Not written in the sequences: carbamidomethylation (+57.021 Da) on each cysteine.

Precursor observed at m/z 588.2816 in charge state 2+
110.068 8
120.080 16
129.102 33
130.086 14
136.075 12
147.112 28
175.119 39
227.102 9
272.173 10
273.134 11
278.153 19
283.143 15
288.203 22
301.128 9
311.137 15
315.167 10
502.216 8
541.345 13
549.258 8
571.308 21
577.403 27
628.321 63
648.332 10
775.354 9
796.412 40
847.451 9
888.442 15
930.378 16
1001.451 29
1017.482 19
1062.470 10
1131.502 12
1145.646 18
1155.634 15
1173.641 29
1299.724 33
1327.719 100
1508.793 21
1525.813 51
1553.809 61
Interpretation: GTELEQYSVK plus a sodium ion in place of a proton (+21.982 Da), site not determined
Chance of being right: 0.40
Also possible: nothing close
Observed mass: 1174.549 Da
Peak assignments: [(147.112, "y1 +K"), (775.354, "y6"), (888.442, "y7 +L"), (1017.482, "y8 +E"), (930.378, "b8"), (129.102, "y1-18"), (130.086, "y1-17"), (136.075, "immonium Y")]

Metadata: Conditions of this sample: organism: Cuerna striata; material: spermatostyles (pooled from several males); extract: SDS-PAGE gel slice, in-gel tryptic digest; fraction: gel slice 3. Digestion enzyme: trypsin. Acquisition instrument: Orbitrap Fusion Lumos.